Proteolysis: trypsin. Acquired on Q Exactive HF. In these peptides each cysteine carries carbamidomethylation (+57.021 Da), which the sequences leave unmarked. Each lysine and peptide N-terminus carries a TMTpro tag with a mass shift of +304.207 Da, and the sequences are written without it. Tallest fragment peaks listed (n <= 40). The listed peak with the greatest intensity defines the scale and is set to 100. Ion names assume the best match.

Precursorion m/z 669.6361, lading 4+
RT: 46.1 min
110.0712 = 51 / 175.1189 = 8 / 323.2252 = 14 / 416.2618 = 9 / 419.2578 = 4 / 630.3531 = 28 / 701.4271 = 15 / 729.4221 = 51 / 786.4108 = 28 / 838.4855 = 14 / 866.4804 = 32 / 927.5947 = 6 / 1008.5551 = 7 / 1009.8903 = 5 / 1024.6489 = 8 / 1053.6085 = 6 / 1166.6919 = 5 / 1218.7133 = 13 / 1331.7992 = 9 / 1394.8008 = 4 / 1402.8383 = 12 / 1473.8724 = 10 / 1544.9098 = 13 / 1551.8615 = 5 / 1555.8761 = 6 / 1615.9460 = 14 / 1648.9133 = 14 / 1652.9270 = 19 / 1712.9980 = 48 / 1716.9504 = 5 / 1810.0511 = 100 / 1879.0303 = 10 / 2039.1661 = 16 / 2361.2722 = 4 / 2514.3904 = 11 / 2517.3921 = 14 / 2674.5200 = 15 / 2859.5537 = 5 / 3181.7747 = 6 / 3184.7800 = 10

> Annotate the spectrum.
175.1189: y1 +R
416.2618: y3 +QI
786.4108: y7
1218.7133: y8 +K
1331.7992: y9 +I
1402.8383: y10 +A
1473.8724: y11 +A
1544.9098: y12 +A
1615.9460: y13 +A
1712.9980: y14 +P
1810.0511: y15 +P
419.2578: b2 +GG
630.3531: b4 +PN
729.4221: b5 +V
866.4804: b6 +H
701.4271: a5
838.4855: a6
110.0712: Imm-H

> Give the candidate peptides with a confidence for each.
GGPNVHPPAAAAIKPSADQIR
How sure: confident, 99%

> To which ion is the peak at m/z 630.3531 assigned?
m/z 630.3531 is labelled b4, which refers to the first 4 residues (GGPN), charge 1+.